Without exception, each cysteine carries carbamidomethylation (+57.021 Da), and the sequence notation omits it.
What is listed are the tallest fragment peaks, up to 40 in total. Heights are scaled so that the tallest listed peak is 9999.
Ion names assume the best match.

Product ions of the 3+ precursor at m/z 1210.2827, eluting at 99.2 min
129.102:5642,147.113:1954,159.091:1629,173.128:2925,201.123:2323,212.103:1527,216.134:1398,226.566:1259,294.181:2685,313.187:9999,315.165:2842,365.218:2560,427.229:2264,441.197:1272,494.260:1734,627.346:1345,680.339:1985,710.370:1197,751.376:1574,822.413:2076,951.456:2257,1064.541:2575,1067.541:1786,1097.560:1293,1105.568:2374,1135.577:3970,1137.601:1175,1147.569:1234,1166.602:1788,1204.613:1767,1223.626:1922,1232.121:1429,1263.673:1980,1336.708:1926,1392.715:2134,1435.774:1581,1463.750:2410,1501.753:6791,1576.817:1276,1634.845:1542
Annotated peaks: 147.113 = y1 | 294.181 = y2 | 365.218 = y3 | 494.260 = y4 | 680.339 = y5 | 751.376 = y6 | 822.413 = y7 | 951.456 = y8 | 1064.541 = y9 | 1135.577 = y10 | 1263.673 = y11 | 1392.715 = y12 | 1463.750 = y13 | 1232.121 = y23(2+) | 1501.753 = y28(2+) | 1105.568 = y31(3+) | 201.123 = b2 | 315.165 = b3 | 627.346 = b6 | 1067.541 = b10 | 1166.602 = b11 | 1223.626 = b12 | 1336.708 = b13 | 1435.774 = b14 | 129.102 = y1-H2O | 173.128 = a2 | 1204.613 = prec-NH3(3+) | 212.103 = internal NP | 216.134 = internal SK | 313.187 = internal PSK | 427.229 = internal NPSK | 441.197 = internal PDEV | 159.091 = immonium W
First choice: SINPSKPDEVVGIVSSANEELAEKALEAAWEAFK (0.99)
Modified residues: none; Molecular formula: C161H254N40O55; Share of listed intensity explained: 90%; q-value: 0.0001; Protein match: L-glutamate gamma-semialdehyde dehydrogenase (Ferpe_1995, H9UEV0); Observed mass: 3627.826 Da; Order taken from the database: S1-I2, P4-K6, P7-V10, S15-L21

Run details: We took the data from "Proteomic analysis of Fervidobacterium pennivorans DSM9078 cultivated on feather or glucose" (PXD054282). Sample organism: Fervidobacterium pennivorans DSM 9078. Recorded for this sample: strain: DSM 9078; genome: CP003260. Enzyme used for proteolysis: trypsin. Source instrument: Orbitrap Exploris 480.